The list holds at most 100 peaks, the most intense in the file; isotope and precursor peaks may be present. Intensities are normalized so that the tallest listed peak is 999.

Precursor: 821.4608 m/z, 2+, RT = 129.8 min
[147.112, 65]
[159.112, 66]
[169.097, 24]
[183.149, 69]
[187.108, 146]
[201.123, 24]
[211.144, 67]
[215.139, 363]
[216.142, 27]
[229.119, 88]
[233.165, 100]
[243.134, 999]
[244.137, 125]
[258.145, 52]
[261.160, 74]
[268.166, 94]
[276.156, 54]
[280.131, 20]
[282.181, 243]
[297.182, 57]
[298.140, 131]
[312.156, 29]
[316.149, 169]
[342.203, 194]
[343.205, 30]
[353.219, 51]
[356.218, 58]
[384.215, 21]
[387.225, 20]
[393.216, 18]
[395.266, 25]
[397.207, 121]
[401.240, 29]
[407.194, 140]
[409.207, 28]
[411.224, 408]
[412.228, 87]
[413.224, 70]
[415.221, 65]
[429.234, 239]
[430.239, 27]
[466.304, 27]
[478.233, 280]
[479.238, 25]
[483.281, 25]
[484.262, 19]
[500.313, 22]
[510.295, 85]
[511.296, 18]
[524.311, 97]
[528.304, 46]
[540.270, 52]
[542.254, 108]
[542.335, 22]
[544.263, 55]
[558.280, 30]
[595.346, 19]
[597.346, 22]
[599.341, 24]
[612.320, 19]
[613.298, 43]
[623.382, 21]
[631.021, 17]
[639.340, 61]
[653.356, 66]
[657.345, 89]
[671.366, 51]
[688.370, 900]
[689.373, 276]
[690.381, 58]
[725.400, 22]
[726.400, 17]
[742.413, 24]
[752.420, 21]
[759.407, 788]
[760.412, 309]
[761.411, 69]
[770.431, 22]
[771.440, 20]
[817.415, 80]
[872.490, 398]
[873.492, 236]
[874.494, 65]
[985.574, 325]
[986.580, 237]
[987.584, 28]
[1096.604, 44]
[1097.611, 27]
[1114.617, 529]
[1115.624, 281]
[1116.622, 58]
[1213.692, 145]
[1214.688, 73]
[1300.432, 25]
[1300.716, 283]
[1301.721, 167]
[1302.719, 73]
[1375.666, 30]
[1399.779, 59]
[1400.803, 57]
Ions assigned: 147.112 y1 | 159.112 VS-CO internal | 169.097 AP internal | 183.149 PI-CO internal | 187.108 VS internal | 201.123 EV-CO internal | 211.144 PI internal | 215.139 a2 | 216.142 a2 isotope | 229.119 EV internal | 243.134 b2 | 244.137 b2 isotope | 258.145 y2-H2O | 276.156 y2 | 282.181 IAP internal | 298.140 EVS-H2O internal | 316.149 EVS internal | 342.203 b3 | 343.205 b3 isotope | 353.219 APIA internal | 356.218 ELI internal | 395.266 LIAP internal | 401.240 a4 | 407.194 y3 | 411.224 b4-H2O | 412.228 b4-H2O isotope | 413.224 PIAM internal | 415.221 EVSV internal | 429.234 b4 | 430.239 b4 isotope | 478.233 y4 | 479.238 y4 isotope | 510.295 b5-H2O | 511.296 b5-H2O isotope | 528.304 b5 | 639.340 b6-H2O | 657.345 b6 | 688.370 y6 | 689.373 y6 isotope | 690.381 y6 2nd isotope | 752.420 b7-H2O | 759.407 y7 | 760.412 y7 isotope | 761.411 y7 2nd isotope | 770.431 b7 | 771.440 b7 isotope | 872.490 y8 | 873.492 y8 isotope | 874.494 y8 2nd isotope | 985.574 y9 | 986.580 y9 isotope | 987.584 y9 2nd isotope | 1096.604 y10-H2O | 1097.611 y10-H2O isotope | 1114.617 y10 | 1115.624 y10 isotope | 1116.622 y10 2nd isotope | 1213.692 y11 | 1214.688 y11 isotope | 1300.716 y12 | 1301.721 y12 isotope | 1302.719 y12 2nd isotope | 1399.779 y13
Candidate sequences: {"IEVSVELIAPIAMEK": "very high"}
Modifications: none
Theoretical neutral mass: 1640.9059 Da
Share of listed intensity explained: 87%
Cleavages seen: 12 of 14
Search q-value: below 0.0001
Order not shown by the fragments: I1-E2, P10-I11

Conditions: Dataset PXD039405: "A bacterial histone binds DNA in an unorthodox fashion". Sample conditions: organism: Bdellovibrio bacteriovorus; material: cells; extract: whole cell extract; method: Q Exactive, HCD, 120 min gradient. Protease used: trypsin. Precursor fragmentation: HCD.